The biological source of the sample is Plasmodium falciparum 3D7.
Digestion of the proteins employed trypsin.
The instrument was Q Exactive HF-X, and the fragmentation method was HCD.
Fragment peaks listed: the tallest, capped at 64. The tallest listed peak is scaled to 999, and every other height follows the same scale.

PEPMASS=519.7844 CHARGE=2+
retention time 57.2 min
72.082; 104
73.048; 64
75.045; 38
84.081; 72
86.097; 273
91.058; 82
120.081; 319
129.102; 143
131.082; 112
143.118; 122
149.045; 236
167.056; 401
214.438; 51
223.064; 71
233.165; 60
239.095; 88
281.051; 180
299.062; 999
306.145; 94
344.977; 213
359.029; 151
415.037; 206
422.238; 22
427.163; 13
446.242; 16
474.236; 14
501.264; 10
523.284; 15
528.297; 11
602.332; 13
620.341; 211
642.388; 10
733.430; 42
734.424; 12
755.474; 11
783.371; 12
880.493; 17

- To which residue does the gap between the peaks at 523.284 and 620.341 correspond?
  A difference of 97.057 is observed; it matches proline (P), residue mass 97.053.

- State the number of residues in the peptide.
  Number of residues: 10.

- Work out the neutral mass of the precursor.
  (m/z − 1.00728) × 2 = 1037.554 Da.

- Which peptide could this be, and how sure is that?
  * SAFLPTGAFK [99%]

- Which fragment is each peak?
  422.238,y4
523.284,y5
620.341,y6
733.430,y7
880.493,y8
306.145,b3
129.102,y1-H2O
602.332,y6-H2O
131.082,a2
474.236,internal PTGAF
84.081,immonium K-NH3
86.097,immonium L/I
120.081,immonium F